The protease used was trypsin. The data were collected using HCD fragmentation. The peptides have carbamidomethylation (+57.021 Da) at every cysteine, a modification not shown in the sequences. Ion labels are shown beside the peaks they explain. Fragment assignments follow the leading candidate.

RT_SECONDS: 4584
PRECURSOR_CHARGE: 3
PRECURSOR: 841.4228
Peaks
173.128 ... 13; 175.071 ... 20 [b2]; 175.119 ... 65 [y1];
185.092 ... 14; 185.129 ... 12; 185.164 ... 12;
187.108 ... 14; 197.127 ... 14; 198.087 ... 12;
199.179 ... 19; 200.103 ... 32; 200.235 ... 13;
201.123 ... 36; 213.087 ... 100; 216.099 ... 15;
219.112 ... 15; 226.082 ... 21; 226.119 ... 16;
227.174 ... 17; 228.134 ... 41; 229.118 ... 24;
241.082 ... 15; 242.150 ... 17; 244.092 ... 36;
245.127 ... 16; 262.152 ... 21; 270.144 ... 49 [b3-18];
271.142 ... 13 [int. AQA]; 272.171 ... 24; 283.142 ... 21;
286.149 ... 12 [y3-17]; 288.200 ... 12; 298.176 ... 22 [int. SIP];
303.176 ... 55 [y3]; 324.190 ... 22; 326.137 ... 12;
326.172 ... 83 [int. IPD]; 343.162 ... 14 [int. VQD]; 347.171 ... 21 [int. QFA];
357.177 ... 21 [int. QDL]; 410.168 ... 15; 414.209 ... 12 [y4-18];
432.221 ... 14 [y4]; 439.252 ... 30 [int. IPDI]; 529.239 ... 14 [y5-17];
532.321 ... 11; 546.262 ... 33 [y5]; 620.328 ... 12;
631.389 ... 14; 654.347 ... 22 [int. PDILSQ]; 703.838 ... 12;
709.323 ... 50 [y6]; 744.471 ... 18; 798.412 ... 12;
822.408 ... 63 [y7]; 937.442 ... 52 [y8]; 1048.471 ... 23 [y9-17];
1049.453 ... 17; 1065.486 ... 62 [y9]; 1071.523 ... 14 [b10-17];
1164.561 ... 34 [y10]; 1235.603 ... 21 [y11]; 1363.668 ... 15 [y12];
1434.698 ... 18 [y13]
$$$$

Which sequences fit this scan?
1. SSIPDILSQFAQAVQDLYNEGAR (99%)

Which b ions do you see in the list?
b2.